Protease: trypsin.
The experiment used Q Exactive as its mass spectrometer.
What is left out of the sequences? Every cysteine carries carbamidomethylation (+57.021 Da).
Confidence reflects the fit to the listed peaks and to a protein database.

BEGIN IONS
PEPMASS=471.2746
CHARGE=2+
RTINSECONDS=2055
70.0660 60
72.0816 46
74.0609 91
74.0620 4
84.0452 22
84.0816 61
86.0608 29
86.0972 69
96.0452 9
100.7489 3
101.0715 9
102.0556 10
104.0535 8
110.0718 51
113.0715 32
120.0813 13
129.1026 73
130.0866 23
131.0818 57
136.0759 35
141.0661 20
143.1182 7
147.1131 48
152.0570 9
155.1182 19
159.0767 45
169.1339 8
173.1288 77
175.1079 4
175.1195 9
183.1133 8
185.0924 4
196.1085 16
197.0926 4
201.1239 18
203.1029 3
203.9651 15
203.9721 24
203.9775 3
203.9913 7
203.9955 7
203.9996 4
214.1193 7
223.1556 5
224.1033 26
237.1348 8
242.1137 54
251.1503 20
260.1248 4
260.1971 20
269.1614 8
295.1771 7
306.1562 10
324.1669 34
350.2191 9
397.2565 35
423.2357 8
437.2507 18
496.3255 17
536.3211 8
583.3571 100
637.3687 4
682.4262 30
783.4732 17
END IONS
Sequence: GTTVSVHLK
Confidence: almost certain
Mods: none
Monoisotopic mass: 940.5342 Da
Precursor error: +0.5 ppm
Precursor neutral mass: 940.535 Da
Labelled peaks: 147.1131: y1, 260.1971: y2, 397.2565: y3, 496.3255: y4, 583.3571: y5, 682.4262: y6, 783.4732: y7, 159.0767: b2, 260.1248: b3, 129.1026: y1-H2O, 130.0866: y1-NH3, 141.0661: b2-H2O, 242.1137: b3-H2O, 131.0818: a2, 173.1288: TV-CO internal, 175.1079: TT-CO internal, 183.1133: TV-H2O internal, 185.0924: TT-H2O internal, 201.1239: TV internal, 203.1029: TT internal, 223.1556: HL-CO internal, 237.1348: VH internal, 251.1503: HL internal, 306.1562: SVH-H2O internal, 324.1669: SVH internal, 350.2191: VHL internal, 423.2357: VSVH internal, 437.2507: SVHL internal, 72.0816: imm(V), 74.0609: imm(T), 84.0816: imm(K-NH3), 86.0972: imm(L/I), 110.0718: imm(H)